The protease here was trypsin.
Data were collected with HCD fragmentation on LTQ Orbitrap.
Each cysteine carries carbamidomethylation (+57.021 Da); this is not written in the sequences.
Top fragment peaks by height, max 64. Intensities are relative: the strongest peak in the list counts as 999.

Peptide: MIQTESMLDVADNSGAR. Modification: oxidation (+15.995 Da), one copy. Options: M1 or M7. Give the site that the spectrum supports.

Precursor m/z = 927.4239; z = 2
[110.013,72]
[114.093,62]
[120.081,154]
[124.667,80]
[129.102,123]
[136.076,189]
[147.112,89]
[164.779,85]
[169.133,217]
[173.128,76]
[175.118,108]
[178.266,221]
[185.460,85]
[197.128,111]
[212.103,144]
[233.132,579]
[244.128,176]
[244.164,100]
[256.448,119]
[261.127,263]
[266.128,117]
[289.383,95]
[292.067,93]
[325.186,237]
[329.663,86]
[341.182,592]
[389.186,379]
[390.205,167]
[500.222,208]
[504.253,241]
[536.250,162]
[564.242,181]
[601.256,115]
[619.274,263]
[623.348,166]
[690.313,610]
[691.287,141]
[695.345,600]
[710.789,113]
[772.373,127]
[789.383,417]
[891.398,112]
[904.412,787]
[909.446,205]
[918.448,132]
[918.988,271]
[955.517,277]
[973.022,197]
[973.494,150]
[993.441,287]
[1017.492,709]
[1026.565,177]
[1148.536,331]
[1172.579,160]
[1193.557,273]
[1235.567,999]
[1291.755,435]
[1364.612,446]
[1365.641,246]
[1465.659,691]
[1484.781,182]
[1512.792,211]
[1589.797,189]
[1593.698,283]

M1 carries the modification: M[+15.9949]IQTESMLDVADNSGAR. Placement on M1 fits b3 at 389.186, y13 at 1364.612 and y14 at 1465.659; placement on M7 does not.

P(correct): 99%
Matched peaks:
1235.567: b11
904.412: y9
1017.492: y10
1465.659: y14
690.313: y7
233.132: a2
1364.612: y13
789.383: y8
389.186: b3
1148.536: y11
619.274: b5
261.127: b2
504.253: y5
325.186: b3-CH4SO
390.205: y4
197.128: b2-CH4SO
175.118: y1